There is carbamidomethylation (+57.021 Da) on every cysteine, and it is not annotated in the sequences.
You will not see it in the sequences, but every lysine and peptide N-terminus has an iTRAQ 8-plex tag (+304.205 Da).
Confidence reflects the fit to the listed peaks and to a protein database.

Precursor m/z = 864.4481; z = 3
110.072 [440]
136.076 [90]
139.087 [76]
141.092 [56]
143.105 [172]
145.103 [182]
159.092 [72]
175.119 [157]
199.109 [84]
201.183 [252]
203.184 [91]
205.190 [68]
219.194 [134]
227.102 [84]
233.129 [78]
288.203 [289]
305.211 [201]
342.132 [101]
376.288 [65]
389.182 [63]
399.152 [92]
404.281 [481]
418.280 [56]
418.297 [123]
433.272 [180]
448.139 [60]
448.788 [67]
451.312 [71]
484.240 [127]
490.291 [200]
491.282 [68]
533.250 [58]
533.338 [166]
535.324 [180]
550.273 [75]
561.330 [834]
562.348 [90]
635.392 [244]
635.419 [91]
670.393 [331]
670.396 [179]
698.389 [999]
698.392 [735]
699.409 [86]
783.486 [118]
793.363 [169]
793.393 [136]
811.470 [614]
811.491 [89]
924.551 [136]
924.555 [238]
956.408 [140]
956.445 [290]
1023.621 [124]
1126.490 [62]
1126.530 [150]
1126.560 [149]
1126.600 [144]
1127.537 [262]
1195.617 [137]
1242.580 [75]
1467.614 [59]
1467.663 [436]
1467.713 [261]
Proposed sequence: QGAHIIVTPEDGIYGWNFNR, very high, 99%
PTMs: only the fixed ones
Molecular formula: C111[13C]7H175N32[15N]O33
Calculated monoisotopic mass: 2590.3235 Da
Precursor mass error: -0.4 ppm
Explained intensity: 51%
Bonds covered: 13 of 19
Protein match: Pantetheinase (VNN1, A0ABI7XA64)
Position in protein: 71-90
Organism: Felis catus
Neutral mass: 2590.322 Da
Residues whose order the peaks leave open: P9-D11, G12-I13, G15-W16, N17-N19
Identified fragments: y1+ (175.12), y4+ (550.27), y6+ (793.36), y7+ (956.45), y9+ (1126.53), y12+ (1467.66), b1+ (433.27), b2+ (490.29), b3+ (561.33), b4+ (698.39), b5+ (811.47), b6+ (924.56), b7+ (1023.62), y4-NH3+ (533.25), a3+ (533.34), a4+ (670.39), int. TP (199.11), int. PE (227.10), int. PED (342.13), int. PEDG (399.15), H immonium (110.07), Y immonium (136.08), W immonium (159.09), cleaved tag (305.21)

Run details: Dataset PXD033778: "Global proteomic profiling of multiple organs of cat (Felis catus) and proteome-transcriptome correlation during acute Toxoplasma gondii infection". The sample originates from Felis catus. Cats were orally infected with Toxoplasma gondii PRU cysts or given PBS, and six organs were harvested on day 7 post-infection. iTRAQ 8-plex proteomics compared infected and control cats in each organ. Conditions of this sample: time: 7 days post-infection. The protease used was trypsin. The mass spectrometer was TripleTOF 5600.